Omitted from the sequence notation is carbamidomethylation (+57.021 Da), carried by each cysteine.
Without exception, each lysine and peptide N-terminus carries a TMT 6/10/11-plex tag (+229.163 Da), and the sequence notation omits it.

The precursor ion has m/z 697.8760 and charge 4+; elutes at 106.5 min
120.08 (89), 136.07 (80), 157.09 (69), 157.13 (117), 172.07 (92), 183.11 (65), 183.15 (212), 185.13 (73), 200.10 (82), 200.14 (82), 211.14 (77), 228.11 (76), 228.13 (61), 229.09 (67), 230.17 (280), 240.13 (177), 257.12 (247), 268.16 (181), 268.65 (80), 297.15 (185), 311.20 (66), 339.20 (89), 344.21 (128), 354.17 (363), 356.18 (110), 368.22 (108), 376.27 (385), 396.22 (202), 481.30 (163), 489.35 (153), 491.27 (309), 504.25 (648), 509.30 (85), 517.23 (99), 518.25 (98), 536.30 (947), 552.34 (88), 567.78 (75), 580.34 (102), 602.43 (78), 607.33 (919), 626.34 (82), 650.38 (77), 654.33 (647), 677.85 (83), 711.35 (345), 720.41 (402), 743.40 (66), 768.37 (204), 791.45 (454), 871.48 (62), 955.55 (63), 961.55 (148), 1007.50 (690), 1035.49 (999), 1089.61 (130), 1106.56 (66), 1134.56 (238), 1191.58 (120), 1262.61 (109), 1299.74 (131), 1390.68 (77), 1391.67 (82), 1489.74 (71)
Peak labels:
  376.27 y1 +K
  536.30 y2 +C
  268.65 y2^2+
  607.33 y3 +A
  720.41 y4 +L
  791.45 y5 +A
  961.55 y7 +GI
  1089.61 y9 +GA
  1299.74 y11 +PL
  650.38 y11^2+
  344.21 b1 +N
  491.27 b2 +F
  654.33 b3 +Y
  711.35 b4 +G
  768.37 b5 +G
  1035.49 b8 +N(-17.03)GI
  1134.56 b9 +V
  1191.58 b10 +G
  1262.61 b11 +A
  1390.68 b12 +Q
  1489.74 b13 +V
  626.34 a3
  1007.50 a8
  1106.56 a9
  157.09 int VG
  157.13 int IA-28
  183.15 int PL-28
  185.13 int IA
  200.10 int AQ
  200.14 int QV-28
  211.14 int PL
  228.13 int QV
  257.12 int GAQ
  268.16 int PLG
  339.20 int PLGA
  356.18 int VGAQ
  396.22 int AQVP
  509.30 int PLGAGI
  120.08 immonium F
  136.07 immonium Y
  230.17 tag ion
  1391.67 b12 M+1
Rank 1: NFYGGN(-17.03)GIVGAQVPLGAGIALACK
Confidence in the match: likely, 70%
Precursor neutral mass: 2787.475 Da

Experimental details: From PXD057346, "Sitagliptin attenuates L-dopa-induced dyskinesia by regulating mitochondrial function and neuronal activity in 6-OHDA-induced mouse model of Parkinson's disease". This one is from Mus musculus. Experimental condition: run type: fraction series; material: striatum; mixed conditions: vehicle + L-dopa and sitagliptin + L-dopa; fraction: fraction 03. Digestion enzyme: trypsin. These are HCD spectra acquired on Orbitrap Exploris 240.